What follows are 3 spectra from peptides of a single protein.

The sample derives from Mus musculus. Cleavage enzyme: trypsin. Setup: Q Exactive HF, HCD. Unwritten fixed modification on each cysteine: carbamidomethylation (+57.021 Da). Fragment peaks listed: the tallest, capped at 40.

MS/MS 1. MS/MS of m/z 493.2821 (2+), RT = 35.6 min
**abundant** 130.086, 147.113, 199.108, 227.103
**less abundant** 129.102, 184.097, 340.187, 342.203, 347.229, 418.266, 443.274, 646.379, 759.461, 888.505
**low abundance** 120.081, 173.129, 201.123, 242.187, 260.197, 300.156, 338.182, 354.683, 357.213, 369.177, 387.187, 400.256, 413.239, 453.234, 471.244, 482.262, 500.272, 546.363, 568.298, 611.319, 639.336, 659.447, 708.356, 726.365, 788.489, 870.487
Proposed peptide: PELK[Succinyl]ASIK
Reliability: highly likely
Runners-up: nothing close
Identified fragments:
- y1-H2O, 129.102
- y1-NH3, 130.086
- y1, 147.113
- a2, 199.108
- y4-NH3++, 201.123
- b2, 227.103
- y2-H2O, 242.187
- y2, 260.197
- K[Succinyl]A internal, 300.156
- b3, 340.187
- LK[Succinyl] internal, 342.203
- y3, 347.229
- b6-H2O++, 354.683
- K[Succinyl]AS-H2O internal, 369.177
- K[Succinyl]AS internal, 387.187
- y4-H2O, 400.256
- LK[Succinyl]A internal, 413.239
- y4, 418.266
- ELK[Succinyl]-H2O internal, 453.234
- ELK[Succinyl] internal, 471.244
- LK[Succinyl]AS internal, 500.272
- b4, 568.298
- b5, 639.336
- y5, 646.379
- b6-H2O, 708.356
- b6, 726.365
- y6, 759.461
- y7-H2O, 870.487
- y7, 888.505

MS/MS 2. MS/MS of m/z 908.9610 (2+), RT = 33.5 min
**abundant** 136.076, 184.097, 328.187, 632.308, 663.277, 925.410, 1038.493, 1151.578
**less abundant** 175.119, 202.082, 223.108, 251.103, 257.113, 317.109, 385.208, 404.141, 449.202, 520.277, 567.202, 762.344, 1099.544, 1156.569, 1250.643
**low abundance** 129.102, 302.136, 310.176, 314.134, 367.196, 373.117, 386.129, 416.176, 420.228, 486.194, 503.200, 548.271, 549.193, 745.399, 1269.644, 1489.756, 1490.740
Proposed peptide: VK[Succinyl]GYLGPEQLPDCLK
Reliability: highly likely
Runners-up: nothing close
Identified fragments:
- y1-H2O, 129.102
- immonium Y, 136.076
- b2-H2O, 310.176
- b2, 328.187
- b3-H2O, 367.196
- PDC internal, 373.117
- b3, 385.208
- y3, 420.228
- K[Succinyl]GY internal, 449.202
- a4, 520.277
- b4, 548.271
- y5, 632.308
- y6, 745.399
- y9, 1099.544
- y10, 1156.569
- y11, 1269.644

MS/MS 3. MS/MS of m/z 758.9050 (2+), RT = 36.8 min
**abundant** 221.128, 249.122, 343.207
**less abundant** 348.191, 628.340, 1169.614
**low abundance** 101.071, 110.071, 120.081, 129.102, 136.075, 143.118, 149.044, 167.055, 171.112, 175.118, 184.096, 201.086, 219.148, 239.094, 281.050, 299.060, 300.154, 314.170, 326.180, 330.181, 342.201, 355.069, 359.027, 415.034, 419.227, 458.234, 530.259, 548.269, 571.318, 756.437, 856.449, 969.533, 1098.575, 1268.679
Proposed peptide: TFVAELK[Succinyl]GLDPAR
Reliability: highly likely
Runners-up: nothing close
Identified fragments:
- immonium F, 120.081
- VA-CO internal, 143.118
- VA internal, 171.112
- y1, 175.118
- AE internal, 201.086
- a2, 221.128
- b2, 249.122
- VAE internal, 300.154
- AEL internal, 314.170
- y3-NH3, 326.180
- b3-H2O, 330.181
- LK[Succinyl] internal, 342.201
- y3, 343.207
- b3, 348.191
- b4, 419.227
- y4, 458.234
- b5-H2O, 530.259
- b5, 548.269
- y5, 571.318
- y6, 628.340
- y7, 856.449
- y8, 969.533
- y9, 1098.575
- y10, 1169.614
- y11, 1268.679

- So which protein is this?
  Malate dehydrogenase, mitochondrial (Mdh2, P08249).

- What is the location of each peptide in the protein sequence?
  VKGYLGPEQLPDCLK (77-91), TFVAELKGLDPAR (179-191), PELKASIK (321-328).

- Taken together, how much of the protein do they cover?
  Coverage by residue: 36 of 338 (11%).